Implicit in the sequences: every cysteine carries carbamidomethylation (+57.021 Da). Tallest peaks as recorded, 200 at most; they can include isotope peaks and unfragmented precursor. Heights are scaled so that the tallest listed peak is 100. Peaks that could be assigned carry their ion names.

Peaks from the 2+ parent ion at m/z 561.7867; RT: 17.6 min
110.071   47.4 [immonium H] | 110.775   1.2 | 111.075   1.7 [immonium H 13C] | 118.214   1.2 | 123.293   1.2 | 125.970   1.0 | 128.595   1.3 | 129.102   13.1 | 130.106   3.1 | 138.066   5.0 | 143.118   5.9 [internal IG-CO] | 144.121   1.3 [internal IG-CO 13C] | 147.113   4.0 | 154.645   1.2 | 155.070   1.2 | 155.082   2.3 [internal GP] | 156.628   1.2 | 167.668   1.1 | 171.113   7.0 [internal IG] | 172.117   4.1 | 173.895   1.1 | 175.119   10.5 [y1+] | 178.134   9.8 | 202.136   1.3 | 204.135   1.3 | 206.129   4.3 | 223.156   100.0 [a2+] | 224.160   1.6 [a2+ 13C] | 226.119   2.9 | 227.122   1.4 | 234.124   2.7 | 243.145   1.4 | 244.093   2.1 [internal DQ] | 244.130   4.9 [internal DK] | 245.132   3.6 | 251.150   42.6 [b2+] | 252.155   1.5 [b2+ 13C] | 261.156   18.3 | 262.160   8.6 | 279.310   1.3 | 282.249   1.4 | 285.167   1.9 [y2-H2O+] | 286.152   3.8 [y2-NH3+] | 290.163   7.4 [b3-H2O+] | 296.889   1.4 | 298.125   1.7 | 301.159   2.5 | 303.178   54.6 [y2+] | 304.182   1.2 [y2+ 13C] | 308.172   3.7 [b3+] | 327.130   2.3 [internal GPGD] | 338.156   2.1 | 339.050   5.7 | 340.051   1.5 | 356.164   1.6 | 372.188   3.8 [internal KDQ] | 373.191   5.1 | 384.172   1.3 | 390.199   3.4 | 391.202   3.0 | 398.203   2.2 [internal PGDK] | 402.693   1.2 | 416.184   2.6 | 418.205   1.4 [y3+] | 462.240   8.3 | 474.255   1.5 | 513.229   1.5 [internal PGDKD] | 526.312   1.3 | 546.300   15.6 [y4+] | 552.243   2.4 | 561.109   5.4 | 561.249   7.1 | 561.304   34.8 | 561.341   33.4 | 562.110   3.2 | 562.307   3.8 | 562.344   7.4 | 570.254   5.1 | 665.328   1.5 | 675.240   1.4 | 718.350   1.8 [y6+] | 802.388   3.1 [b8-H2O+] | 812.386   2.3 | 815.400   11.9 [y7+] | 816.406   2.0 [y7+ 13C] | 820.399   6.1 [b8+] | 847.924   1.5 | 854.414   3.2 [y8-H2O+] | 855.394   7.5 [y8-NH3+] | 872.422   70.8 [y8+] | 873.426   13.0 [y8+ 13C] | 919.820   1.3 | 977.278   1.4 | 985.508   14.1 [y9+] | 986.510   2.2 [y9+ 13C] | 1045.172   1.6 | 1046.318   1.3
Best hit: HIGPGDKDQR, 99%
Chemical formula: C46H75N17O16
Mass error: +1.0 ppm
Protein: Glycine dehydrogenase (decarboxylating), mitochondrial (GLDC, P23378)
Order taken from the database: G5-D6

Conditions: The biological source of the sample is Homo sapiens. Sample details: clinical group: histologically normal; time: adult; material: liver; extract: basic reversed-phase peptide fractionation; method: basic reversed-phase fractionation, LTQ Orbitrap Elite; fraction: 21. Protease used: trypsin. Fragmented using HCD.